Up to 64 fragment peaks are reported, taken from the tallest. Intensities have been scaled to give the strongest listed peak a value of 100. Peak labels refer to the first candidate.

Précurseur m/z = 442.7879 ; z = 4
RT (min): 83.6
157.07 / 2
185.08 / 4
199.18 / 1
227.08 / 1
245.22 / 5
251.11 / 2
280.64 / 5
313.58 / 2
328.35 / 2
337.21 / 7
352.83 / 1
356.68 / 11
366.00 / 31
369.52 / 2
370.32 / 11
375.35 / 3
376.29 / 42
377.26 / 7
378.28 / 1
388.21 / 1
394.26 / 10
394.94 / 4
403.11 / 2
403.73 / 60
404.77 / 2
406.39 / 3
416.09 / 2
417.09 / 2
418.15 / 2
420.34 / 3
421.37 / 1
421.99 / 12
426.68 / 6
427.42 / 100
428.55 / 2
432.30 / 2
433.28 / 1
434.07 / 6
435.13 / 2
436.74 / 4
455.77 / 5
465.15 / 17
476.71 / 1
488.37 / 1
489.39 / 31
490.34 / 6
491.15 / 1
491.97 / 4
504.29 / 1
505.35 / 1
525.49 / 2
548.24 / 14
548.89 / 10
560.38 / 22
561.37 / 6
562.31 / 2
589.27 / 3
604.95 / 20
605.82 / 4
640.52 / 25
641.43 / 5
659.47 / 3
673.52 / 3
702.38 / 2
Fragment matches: y4^2 337.21, b5^3 366.00, y1 376.29, y1 M+1 377.26, y5^2 394.26, b6^3 403.73, b3^2 or b7^3 427.42, b8^3 465.15, y2 489.39, y2 M+1 490.34, b4^2 491.97, b5^2 548.24, y3 560.38, y3 M+1 561.37, b6^2 604.95, b7^2 640.52, y4 673.52
Call: [TMT6plex]-HEK[TMT6plex]EIIALK[TMT6plex]
Estimated confidence: very strong
Competing matches: none found
Modified residues: a TMT 6/10/11-plex tag on the N-terminus, a TMT 6/10/11-plex tag on K3 and a TMT 6/10/11-plex tag on K9
Chemical formula: C73[13C]12H145N16[15N]3O20
Monoisotopic mass: 1767.1227 Da
Error: -0.1 ppm
Cleavages seen: 5 of 8
Protein: Uveal autoantigen with coiled-coil domains and ankyrin repeats (UACA, Q9BZF9)
Position in protein: 809-817
Precursor neutral mass: 1767.122 Da
Residues the ladder does not order: H1-E4

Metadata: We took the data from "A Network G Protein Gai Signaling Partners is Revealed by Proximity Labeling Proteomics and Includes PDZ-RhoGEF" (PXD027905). Species: Homo sapiens. The proteins had been digested by trypsin. Note that the data were acquired on Orbitrap Fusion with CID fragmentation. MS2 resolution: low (0.5 m/z tolerance).